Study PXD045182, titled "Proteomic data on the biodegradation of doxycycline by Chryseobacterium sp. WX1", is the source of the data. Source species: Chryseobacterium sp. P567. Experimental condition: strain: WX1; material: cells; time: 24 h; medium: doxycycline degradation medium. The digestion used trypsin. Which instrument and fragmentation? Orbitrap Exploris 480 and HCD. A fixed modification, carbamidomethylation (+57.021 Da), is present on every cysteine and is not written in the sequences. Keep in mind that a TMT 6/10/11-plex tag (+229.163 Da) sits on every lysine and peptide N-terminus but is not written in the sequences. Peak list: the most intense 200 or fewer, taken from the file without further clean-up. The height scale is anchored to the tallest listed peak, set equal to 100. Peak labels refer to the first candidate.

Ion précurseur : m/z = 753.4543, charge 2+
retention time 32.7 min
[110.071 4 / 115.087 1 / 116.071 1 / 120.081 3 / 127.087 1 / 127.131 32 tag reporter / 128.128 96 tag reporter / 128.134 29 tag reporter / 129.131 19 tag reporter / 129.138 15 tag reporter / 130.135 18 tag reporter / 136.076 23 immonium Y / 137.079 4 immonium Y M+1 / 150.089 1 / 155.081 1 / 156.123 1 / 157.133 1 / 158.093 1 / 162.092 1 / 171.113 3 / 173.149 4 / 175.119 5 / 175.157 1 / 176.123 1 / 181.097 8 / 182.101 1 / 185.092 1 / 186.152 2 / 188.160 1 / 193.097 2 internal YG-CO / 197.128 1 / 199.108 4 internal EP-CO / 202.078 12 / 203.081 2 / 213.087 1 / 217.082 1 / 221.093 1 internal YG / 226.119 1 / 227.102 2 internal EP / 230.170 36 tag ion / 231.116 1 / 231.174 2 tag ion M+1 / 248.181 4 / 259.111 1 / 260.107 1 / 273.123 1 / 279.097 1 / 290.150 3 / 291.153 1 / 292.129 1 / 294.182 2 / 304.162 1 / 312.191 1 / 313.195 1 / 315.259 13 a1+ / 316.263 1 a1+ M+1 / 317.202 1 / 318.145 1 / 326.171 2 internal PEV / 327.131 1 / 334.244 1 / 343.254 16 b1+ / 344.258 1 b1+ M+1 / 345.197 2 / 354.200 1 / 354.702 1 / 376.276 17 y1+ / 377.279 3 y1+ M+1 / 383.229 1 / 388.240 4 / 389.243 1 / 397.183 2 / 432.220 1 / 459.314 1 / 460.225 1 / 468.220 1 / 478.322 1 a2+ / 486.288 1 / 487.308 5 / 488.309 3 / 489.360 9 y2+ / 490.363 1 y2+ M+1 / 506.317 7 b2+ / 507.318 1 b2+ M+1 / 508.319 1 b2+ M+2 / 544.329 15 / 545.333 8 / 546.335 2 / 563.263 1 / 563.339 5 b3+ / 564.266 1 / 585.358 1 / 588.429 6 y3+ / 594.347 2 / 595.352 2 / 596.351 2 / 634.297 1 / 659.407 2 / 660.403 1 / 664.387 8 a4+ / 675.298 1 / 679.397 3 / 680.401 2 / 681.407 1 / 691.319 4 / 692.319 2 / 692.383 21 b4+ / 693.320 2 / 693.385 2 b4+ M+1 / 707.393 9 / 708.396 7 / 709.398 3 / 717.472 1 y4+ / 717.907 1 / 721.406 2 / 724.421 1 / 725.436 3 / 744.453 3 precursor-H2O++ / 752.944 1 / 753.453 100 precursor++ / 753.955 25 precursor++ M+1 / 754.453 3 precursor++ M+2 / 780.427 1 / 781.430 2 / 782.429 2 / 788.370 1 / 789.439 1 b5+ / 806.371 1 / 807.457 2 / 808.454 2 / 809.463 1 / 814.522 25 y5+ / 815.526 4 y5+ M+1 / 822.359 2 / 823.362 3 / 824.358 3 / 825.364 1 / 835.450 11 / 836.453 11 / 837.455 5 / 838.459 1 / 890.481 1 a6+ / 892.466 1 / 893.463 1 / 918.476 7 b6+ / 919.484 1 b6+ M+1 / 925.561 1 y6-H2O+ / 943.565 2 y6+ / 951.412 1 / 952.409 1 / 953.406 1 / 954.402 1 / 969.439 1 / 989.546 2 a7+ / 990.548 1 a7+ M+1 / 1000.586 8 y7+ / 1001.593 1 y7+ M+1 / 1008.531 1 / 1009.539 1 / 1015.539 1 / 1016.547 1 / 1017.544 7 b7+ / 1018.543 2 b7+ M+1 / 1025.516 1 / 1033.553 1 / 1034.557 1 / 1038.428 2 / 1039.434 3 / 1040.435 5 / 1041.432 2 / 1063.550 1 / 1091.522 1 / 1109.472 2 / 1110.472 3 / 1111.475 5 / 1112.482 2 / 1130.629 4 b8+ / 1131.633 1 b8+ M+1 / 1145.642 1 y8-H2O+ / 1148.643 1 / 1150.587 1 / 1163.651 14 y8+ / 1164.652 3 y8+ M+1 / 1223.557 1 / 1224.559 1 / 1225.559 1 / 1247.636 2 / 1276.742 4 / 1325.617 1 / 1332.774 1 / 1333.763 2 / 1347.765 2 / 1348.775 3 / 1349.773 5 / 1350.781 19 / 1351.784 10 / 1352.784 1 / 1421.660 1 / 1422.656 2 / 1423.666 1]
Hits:
- IYGEPEVLK | 0.99
Formula: C65[13C]8H118N12[15N]2O19 | Mass error: +2.2 ppm | Matched intensity: 65% | Cleavages seen: 8 of 8 | Peptide ends: one end was not made by the enzyme